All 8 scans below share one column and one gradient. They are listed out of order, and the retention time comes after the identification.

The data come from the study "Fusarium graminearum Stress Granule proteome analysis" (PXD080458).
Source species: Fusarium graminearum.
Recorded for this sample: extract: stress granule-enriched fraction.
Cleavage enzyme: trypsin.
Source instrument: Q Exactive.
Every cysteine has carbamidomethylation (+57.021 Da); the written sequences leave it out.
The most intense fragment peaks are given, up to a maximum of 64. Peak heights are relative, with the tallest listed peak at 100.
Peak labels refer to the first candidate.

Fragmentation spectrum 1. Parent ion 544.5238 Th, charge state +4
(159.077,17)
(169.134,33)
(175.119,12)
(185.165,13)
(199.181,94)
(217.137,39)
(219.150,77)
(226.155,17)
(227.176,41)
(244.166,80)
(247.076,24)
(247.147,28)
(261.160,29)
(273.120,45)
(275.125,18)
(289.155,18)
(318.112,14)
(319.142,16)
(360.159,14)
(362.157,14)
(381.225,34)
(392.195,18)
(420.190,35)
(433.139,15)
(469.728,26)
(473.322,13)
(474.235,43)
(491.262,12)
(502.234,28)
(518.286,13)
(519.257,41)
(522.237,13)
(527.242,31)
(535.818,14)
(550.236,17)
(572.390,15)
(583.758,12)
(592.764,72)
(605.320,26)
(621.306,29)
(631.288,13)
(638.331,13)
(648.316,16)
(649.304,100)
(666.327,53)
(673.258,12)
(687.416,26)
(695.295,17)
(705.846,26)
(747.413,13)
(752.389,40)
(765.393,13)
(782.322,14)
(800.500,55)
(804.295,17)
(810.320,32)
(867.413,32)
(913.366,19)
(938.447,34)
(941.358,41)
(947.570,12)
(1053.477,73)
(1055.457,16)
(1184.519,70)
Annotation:
- y2, 244.166
- y3, 381.225
- y4, 518.286
- y5, 605.320
- y6, 752.389
- y7, 867.413
- y8, 938.447
- y8 2+, 469.728
- y9, 1053.477
- y9 2+, 527.242
- y10, 1184.519
- y10 2+, 592.764
- y11 2+, 649.304
- y12 2+, 705.846
- b2, 247.147
- b5, 519.257
- b6, 666.327
- b7, 765.393
- y2-H2O, 226.155
- y10-H2O 2+, 583.758
- b5-NH3, 502.234
- b6-H2O, 648.316
- a2, 219.150
- a5, 491.262
- a6, 638.331
- int TG, 159.077
- int II-CO, 199.181
- int II, 227.176
- int MD, 247.076
- int TGN, 273.120
- int HH, 275.125
- int MDA, 318.112
- int GNF, 319.142
- int IMD, 360.159
- int SHH, 362.157
- int TGNF, 420.190
- int MDAD, 433.139
Ranking:
1. FVTGNFVIIMDADFSHHPK: 99%
tR = 57.1 min

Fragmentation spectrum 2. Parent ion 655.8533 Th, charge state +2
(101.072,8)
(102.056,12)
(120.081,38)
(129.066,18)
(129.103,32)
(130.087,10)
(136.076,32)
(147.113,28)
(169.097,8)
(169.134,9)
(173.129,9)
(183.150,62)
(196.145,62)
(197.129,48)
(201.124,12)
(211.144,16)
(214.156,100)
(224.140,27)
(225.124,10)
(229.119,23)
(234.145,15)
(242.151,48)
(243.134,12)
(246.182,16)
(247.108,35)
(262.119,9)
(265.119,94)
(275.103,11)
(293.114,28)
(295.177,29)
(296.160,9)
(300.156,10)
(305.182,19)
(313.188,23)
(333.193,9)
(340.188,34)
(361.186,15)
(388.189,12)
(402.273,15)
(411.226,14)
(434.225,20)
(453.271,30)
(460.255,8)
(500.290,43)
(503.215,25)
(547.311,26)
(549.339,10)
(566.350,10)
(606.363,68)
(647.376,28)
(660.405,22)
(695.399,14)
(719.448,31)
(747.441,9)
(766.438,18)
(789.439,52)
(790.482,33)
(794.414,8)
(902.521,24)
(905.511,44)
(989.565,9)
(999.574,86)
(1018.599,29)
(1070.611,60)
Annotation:
- y1, 147.113
- y2, 246.182
- y4, 402.273
- y5, 549.339
- y6, 606.363
- y7, 719.448
- y8, 790.482
- y9, 905.511
- y10, 1018.599
- b2, 293.114
- y1-H2O, 129.103
- y1-NH3, 130.087
- b2-H2O, 275.103
- b3-H2O, 388.189
- b4-H2O, 503.215
- a1, 102.056
- a2, 265.119
- int GFG, 262.119
- int LDA, 300.156
- int GFGV, 361.186
- imm F, 120.081
- imm Y, 136.076
Ranking:
1. EYLDAIGFGVVK: 99%
Apparently also in the isolation window: QIAPIELLEASK/2 at m/z 656.38, with y2 234.145, b2 242.151, y3 305.182, b3 313.188, y4 434.225, y5 547.311, y7 789.439, y8 902.521, y9 999.574, y10 1070.611
tR = 54.1 min

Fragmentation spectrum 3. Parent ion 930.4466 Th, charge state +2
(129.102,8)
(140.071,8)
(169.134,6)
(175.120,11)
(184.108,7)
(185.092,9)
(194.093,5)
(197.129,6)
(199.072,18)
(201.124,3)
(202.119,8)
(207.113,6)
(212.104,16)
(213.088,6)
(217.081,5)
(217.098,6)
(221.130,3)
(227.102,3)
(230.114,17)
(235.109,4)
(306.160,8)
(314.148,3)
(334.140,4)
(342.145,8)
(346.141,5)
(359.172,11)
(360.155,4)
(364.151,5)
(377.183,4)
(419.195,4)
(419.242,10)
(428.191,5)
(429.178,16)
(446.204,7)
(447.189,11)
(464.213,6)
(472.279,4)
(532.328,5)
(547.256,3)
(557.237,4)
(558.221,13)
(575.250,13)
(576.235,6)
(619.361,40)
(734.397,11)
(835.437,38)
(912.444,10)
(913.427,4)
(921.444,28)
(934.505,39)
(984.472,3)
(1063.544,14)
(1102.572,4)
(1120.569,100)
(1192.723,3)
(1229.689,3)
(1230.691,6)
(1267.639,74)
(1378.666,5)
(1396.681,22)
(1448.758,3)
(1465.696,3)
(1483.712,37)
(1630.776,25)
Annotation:
- y1, 175.120
- y2, 306.160
- y3, 419.242
- y4, 532.328
- y5, 619.361
- y7, 835.437
- y8, 934.505
- y9, 1063.544
- y10, 1120.569
- y11, 1267.639
- y12, 1396.681
- y13, 1483.712
- y14, 1630.776
- b2, 230.114
- b3, 377.183
- b4, 464.213
- y12-H2O, 1378.666
- y13-H2O, 1465.696
- b2-H2O, 212.104
- b2-NH3, 213.088
- b3-H2O, 359.172
- b3-NH3, 360.155
- b4-H2O, 446.204
- b4-NH3, 447.189
- b5-H2O, 575.250
- b5-NH3, 576.235
- a2, 202.119
- precursor-H2O 2+, 921.444
- int SE-H2O, 199.072
- int VT, 201.124
- int FS-CO, 207.113
- int SE, 217.081
- int FS-H2O, 217.098
- int FS, 235.109
- int EFG, 334.140
- int FSE-H2O, 346.141
- int FSE, 364.151
Ranking:
1. QTFSEFGEVTDSIIMR: 99%
tR = 58.0 min

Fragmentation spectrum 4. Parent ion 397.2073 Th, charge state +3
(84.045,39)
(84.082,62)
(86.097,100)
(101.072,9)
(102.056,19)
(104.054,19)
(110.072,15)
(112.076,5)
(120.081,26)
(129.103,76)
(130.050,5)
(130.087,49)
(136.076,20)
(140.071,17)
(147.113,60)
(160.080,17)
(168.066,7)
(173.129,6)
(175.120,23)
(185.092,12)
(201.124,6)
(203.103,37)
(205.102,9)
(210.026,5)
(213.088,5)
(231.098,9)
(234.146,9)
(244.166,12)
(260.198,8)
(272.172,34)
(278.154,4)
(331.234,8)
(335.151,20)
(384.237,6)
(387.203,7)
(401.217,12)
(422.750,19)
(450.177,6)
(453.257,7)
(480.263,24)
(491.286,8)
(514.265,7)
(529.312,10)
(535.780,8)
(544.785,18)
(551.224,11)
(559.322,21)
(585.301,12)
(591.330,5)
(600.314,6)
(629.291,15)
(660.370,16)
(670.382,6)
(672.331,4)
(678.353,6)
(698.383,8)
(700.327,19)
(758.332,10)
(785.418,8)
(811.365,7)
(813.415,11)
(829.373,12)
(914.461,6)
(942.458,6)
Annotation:
- y1, 147.113
- y2, 260.198
- y3, 331.234
- y7 2+, 422.750
- y8 2+, 480.263
- y9 2+, 544.785
- b2, 231.098
- y1-H2O, 129.103
- y1-NH3, 130.087
- y9-H2O 2+, 535.780
- b2-H2O, 213.088
- a2, 203.103
- int ERVE, 514.265
- imm E-H2O, 84.045
- imm K-NH3, 84.082
- imm L/I, 86.097
- imm E, 102.056
Ranking:
1. TEDERVEALK: 99%
tR = 19.2 min

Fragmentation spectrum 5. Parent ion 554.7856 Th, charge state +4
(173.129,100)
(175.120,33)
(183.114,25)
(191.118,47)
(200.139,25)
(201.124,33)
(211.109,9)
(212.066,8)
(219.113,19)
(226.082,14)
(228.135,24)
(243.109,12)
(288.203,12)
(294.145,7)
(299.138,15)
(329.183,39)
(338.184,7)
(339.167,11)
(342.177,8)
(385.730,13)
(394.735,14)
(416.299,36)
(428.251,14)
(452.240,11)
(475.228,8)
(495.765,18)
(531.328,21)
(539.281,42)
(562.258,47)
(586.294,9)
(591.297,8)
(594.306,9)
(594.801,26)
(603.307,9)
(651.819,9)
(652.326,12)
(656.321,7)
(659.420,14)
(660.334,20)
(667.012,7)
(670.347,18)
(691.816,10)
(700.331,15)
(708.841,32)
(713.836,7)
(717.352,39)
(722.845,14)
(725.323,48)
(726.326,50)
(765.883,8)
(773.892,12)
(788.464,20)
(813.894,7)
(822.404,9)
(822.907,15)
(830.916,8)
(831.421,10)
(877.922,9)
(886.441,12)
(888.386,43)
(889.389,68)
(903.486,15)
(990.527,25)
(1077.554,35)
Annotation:
- y1, 175.120
- y2, 288.203
- y3, 416.299
- y4, 531.328
- y5, 659.420
- y6, 788.464
- y6 2+, 394.735
- y7, 903.486
- y8, 990.527
- y8 2+, 495.765
- y9, 1077.554
- y9 2+, 539.281
- y10 2+, 603.307
- y11 2+, 660.334
- y12 2+, 717.352
- y13 2+, 773.892
- y14 2+, 830.916
- b2, 201.124
- b3, 329.183
- b4, 428.251
- b6, 670.347
- y3-NH3 2+, 200.139
- y6-H2O 2+, 385.730
- y10-H2O 2+, 594.306
- y10-NH3 2+, 594.801
- y11-NH3 2+, 651.819
- y12-NH3 2+, 708.841
- y14-NH3 2+, 822.404
- y15-NH3 2+, 886.441
- b2-H2O, 183.114
- a2, 173.129
- int QV, 228.135
- int QN, 243.109
- int VQN, 342.177
- y11-NH3 2+ iso1, 652.326
- y14-NH3 2+ iso1, 822.907
- y14 2+ iso1, 831.421
Ranking:
1. SLQVQNINNQSSDEKDKLR: 99%
Apparently also in the isolation window: AFYYSNGER/2 at m/z 553.75, with b2 219.113, y4 475.228, y5 562.258, y6 725.323, y7 888.386
tR = 25.2 min

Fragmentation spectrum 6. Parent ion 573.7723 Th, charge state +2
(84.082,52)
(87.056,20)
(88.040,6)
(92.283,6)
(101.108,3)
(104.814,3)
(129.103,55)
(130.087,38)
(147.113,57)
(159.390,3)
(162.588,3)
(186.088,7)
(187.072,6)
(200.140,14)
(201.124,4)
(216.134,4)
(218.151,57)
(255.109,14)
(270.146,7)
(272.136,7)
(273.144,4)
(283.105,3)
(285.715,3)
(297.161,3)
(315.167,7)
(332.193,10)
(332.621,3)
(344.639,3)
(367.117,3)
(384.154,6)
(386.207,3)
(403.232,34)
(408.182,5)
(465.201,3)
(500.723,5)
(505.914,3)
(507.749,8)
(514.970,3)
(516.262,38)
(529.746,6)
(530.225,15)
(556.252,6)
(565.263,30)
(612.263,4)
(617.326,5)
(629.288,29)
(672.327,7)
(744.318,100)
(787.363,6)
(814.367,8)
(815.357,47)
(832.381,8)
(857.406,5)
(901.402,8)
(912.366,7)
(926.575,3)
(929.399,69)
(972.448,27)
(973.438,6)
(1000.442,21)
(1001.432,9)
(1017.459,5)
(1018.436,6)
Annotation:
- y1, 147.113
- y2, 218.151
- y3, 332.193
- y4, 403.232
- y6, 617.326
- y9 2+, 516.262
- b2, 272.136
- b4, 530.225
- b5, 629.288
- b6, 744.318
- b7, 815.357
- b7 2+, 408.182
- b8, 929.399
- b8 2+, 465.201
- b9, 1000.442
- b9 2+, 500.723
- y1-H2O, 129.103
- y1-NH3, 130.087
- y2-H2O, 200.140
- y2-NH3, 201.124
- y3-NH3, 315.167
- y4-NH3, 386.207
- y8-H2O, 857.406
- y9-NH3 2+, 507.749
- b2-NH3, 255.109
- b3-NH3, 384.154
- b5-NH3, 612.263
- b8-NH3, 912.366
- a1, 88.040
- a7, 787.363
- a8, 901.402
- a9, 972.448
- precursor-NH3 2+, 565.263
- int AN, 186.088
- int DA, 187.072
- imm K-NH3, 84.082
- imm N, 87.056
- imm K, 101.108
Ranking:
1. DREEVDANAK: 99%
tR = 10.3 min

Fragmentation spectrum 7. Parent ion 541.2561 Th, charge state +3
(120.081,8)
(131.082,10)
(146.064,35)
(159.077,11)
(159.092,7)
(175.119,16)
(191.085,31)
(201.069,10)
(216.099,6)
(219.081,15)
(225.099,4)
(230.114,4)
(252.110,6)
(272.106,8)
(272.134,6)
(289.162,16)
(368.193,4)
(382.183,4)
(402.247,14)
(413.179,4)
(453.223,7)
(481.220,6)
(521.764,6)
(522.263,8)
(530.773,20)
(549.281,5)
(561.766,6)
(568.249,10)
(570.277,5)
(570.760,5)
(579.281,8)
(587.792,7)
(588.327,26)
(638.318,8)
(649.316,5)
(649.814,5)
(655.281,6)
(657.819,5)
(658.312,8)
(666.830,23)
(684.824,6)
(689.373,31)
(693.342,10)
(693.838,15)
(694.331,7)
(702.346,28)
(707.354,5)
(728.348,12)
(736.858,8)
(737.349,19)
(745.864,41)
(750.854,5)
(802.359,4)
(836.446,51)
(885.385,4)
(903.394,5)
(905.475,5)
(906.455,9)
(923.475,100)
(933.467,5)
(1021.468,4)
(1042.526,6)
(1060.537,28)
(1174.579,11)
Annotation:
- y1, 175.119
- y2, 289.162
- y3, 402.247
- y4, 588.327
- y5, 689.373
- y6, 836.446
- y7, 923.475
- y8, 1060.537
- y8 2+, 530.773
- y9, 1174.579
- y9 2+, 587.792
- y10 2+, 638.318
- y11 2+, 666.830
- y12 2+, 702.346
- y13 2+, 745.864
- b2, 219.081
- y2-NH3, 272.134
- y7-H2O, 905.475
- y7-NH3, 906.455
- y8-H2O, 1042.526
- y8-H2O 2+, 521.764
- y8-NH3 2+, 522.263
- y9-NH3 2+, 579.281
- y11-H2O 2+, 657.819
- y11-NH3 2+, 658.312
- y12-H2O 2+, 693.342
- y12-NH3 2+, 693.838
- y13-H2O 2+, 736.858
- y13-NH3 2+, 737.349
- b2-H2O, 201.069
- b3-H2O, 272.106
- a2, 191.085
- int SA-CO, 131.082
- int SA, 159.077
- int TN, 216.099
- int HS, 225.099
- int AGT, 230.114
- int NH, 252.110
- imm F, 120.081
- imm W, 159.092
Ranking:
1. MSAGTNHSFTWLNR: 99%
tR = 38.9 min

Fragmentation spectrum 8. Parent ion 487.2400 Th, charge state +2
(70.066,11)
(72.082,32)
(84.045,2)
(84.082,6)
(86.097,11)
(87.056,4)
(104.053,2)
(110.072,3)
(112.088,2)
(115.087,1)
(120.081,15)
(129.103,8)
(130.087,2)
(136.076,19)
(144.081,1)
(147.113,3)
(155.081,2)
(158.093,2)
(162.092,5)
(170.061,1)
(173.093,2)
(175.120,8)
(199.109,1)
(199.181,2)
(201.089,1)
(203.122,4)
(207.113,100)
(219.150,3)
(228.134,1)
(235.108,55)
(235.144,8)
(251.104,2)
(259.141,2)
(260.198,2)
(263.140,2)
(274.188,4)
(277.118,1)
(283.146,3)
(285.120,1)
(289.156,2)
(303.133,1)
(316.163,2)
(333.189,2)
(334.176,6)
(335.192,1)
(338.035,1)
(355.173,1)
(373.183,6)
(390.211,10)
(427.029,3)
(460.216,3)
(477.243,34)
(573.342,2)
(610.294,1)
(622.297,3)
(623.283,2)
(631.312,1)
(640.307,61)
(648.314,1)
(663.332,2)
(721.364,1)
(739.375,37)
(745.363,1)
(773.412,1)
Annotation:
- y1, 175.120
- y3, 333.189
- y4, 390.211
- y5, 477.243
- y6, 640.307
- y7, 739.375
- b2, 235.108
- b3, 334.176
- y1-NH3, 158.093
- y2-NH3, 259.141
- y4-NH3, 373.183
- y5-NH3, 460.216
- y6-H2O, 622.297
- y7-H2O, 721.364
- b3-H2O, 316.163
- b6-H2O, 623.283
- a2, 207.113
- int VY-CO, 235.144
- int YS, 251.104
- int VY, 263.140
- int SGGT, 303.133
- imm V, 72.082
- imm R-NH3, 112.088
- imm F, 120.081
- imm Y, 136.076
Ranking:
1. SFVYSGGTR: 99%
tR = 24.7 min